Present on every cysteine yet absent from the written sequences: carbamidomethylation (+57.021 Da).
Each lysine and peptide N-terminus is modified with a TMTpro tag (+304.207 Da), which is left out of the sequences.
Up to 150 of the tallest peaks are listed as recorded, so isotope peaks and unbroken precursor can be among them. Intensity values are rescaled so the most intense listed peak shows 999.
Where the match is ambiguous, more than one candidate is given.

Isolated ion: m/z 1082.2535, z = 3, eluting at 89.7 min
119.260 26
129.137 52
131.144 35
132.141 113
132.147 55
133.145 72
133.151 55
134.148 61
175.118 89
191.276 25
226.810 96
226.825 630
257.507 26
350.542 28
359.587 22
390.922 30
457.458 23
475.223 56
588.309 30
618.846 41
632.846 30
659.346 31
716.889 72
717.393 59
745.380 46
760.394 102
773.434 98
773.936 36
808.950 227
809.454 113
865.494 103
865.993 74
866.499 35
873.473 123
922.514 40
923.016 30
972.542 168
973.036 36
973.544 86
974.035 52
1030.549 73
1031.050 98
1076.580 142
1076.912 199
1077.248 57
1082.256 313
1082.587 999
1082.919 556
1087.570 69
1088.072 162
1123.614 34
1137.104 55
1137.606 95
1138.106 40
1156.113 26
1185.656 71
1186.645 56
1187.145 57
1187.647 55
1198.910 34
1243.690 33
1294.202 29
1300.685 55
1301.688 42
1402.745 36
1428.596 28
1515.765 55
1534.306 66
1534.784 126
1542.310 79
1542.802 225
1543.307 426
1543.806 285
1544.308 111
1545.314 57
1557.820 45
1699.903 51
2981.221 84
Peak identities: 175.118 y1 +R, 475.223 y4 +AND, 588.309 y5 +I, 659.346 y6 +A, 760.394 y7 +T, 873.473 y8 +L, 972.542 y9 +V, 1185.656 y11 +NV, 1300.685 y12 +D, 1515.765 y14 +NT, 1699.903 y16 +AL, 632.846 b8++, 716.889 b10++ +PA, 773.434 b11++ +I, 808.950 b12++ +A, 865.494 b13++ +L, 922.514 b14++ +N, 1030.549 b16++ +TD, 1087.570 b17++ +N, 1137.104 b18++ +V, 1076.580 p-NH3+++, 1082.256 p+++, 129.137 reporter, 131.144 reporter, 132.141 reporter, 132.147 reporter, 133.145 reporter, 133.151 reporter, 134.148 reporter, 717.393 b10++ M+1, 773.936 b11++ M+1, 809.454 b12++ M+1, 865.993 b13++ M+1, 866.499 b13++ M+2, 923.016 b14++ M+1, 973.544 y9 M+1, 1031.050 b16++ M+1, 1076.912 p-NH3+++ M+1, 1077.248 p-NH3+++ M+2, 1082.587 p+++ M+1, 1082.919 p+++ M+2, 1088.072 b17++ M+1, 1137.606 b18++ M+1, 1138.106 b18++ M+2, 1301.688 y12 M+1
Ranking:
  FETERPSLPAIALNTDNVVLTAIANDR (prob. 0.99)
Chemical formula: C136[13C]7H235N37[15N]2O46; Calculated monoisotopic mass: 3243.7424 Da; Precursor mass error: -1.1 ppm; Matched intensity: 64%; Cleavages seen: 16 of 26; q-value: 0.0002; Neutral mass: 3243.739 Da; Residues the ladder does not order: F1-L8, P9-A10, A24-D26

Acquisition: Digestion: trypsin. Mass spectrometer: Orbitrap Fusion Lumos.